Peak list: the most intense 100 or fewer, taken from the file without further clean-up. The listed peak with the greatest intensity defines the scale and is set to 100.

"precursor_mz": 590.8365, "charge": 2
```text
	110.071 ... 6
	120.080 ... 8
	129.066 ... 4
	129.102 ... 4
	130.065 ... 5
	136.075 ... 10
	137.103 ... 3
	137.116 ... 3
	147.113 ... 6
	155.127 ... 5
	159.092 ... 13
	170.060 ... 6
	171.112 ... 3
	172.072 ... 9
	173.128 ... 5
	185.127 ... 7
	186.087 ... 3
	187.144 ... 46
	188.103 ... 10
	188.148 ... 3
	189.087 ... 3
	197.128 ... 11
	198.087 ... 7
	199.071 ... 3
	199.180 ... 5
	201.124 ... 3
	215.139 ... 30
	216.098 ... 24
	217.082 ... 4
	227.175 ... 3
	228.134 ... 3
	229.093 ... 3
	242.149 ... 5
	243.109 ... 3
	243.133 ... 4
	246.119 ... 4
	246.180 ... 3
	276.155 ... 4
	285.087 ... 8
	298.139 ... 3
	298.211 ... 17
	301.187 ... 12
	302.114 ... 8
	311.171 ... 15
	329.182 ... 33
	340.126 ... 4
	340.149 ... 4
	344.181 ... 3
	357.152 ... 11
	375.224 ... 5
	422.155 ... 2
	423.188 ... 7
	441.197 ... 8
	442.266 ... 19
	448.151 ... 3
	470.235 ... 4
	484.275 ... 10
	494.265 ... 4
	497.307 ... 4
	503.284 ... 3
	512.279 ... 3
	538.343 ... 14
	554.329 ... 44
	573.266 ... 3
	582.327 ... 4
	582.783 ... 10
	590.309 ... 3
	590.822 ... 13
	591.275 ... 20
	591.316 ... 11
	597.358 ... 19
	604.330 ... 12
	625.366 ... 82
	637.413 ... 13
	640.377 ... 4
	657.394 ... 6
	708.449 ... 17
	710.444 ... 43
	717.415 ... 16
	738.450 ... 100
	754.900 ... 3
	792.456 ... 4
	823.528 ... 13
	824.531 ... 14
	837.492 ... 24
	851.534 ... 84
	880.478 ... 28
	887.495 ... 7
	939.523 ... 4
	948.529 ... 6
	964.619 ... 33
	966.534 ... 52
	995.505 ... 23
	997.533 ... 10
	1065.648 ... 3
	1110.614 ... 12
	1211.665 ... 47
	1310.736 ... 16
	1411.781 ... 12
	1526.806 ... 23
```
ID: TLEEAVGNIVK[+8.0142]
P(correct): 99%
Other possibilities: none found
Chemical formula: C45[13C]6H89N11[15N]2O18
Precursor error: -0.5 ppm
Share of listed intensity explained: 18%
Protein match: Coatomer subunit gamma-1 (COPG1, Q9Y678)
Organism: Homo sapiens
Measured neutral mass: 1179.658 Da
Order not shown by the fragments: T1-L2, G7-V10
Identified fragments: 137.116 is y1-H2O, 155.127 is y1, 187.144 is a2, 188.148 is a2 M+1, 197.128 is b2-H2O, 215.139 is b2, 344.181 is b3, 538.343 is y5, 582.327 is p-NH3^2, 637.413 is y6, 708.449 is y7, 837.492 is y8, 948.529 is y9-H2O, 966.534 is y9

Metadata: Source species: Homo sapiens. Enzymatic digestion was performed using trypsin. The mass spectrometer was Orbitrap Fusion Lumos. The peak lists were processed by MaxQuant, which moves fragments of known charge to their 1+ m/z.